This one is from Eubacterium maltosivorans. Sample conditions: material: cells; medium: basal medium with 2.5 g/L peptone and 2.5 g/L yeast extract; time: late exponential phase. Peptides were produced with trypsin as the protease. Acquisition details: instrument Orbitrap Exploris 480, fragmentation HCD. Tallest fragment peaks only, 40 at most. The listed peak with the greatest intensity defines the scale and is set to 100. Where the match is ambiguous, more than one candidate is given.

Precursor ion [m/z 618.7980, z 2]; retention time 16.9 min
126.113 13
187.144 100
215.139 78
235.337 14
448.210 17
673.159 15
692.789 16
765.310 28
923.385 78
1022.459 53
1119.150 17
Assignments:
448.210: y4
765.310: y7 +ADM
923.385: y9 +SA
1022.459: y10 +V
215.139: b2 +TL
187.144: a2
Proposed peptides: {"TLVSAADMDSAR": "90%"}
Modified residues: none
Formula: C49H85N15O20S
Theoretical neutral mass: 1235.5816 Da
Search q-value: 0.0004
From protein: DNA polymerase I (polA, A0A4P9CBY3)
Protein positions: 439-450
Organism: Eubacterium maltosivorans
Order not shown by the fragments: T1-L2, S4-A5, A6-M8, D9-R12